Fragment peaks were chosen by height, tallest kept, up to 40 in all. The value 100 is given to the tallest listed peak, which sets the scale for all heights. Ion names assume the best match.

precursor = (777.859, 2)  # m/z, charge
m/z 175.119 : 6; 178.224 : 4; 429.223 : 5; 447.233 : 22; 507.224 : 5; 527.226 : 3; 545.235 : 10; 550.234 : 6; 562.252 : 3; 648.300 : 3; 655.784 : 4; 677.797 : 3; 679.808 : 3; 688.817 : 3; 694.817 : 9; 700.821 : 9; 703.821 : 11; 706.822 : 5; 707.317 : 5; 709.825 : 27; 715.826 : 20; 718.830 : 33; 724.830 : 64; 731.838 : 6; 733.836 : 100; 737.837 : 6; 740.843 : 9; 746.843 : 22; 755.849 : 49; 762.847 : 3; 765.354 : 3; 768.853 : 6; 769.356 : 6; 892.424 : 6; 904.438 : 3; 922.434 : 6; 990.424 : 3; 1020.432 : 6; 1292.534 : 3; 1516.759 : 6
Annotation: y1 175.119; y4-H2O 429.223; y4 447.233; y5-NH3 545.235; y5 562.252; y14-NH3 2+ 718.830; precursor-H2O 2+ 768.853; precursor-NH3 2+ 769.356; y9 904.438; b9 922.434
Rank 1: TPITEAIASADSQGR plus a calcium ion in place of two protons (+37.947 Da), site not determined (40%)
Precursor neutral mass: 1553.703 Da

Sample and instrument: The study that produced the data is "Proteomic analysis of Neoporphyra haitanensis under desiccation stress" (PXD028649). Sample organism: Pyropia haitanensis. Sample conditions: material: thalli; treatment: desiccation to 5% relative water content. The proteins had been digested by trypsin. Fragmentation by HCD; spectra measured on Orbitrap Fusion Lumos.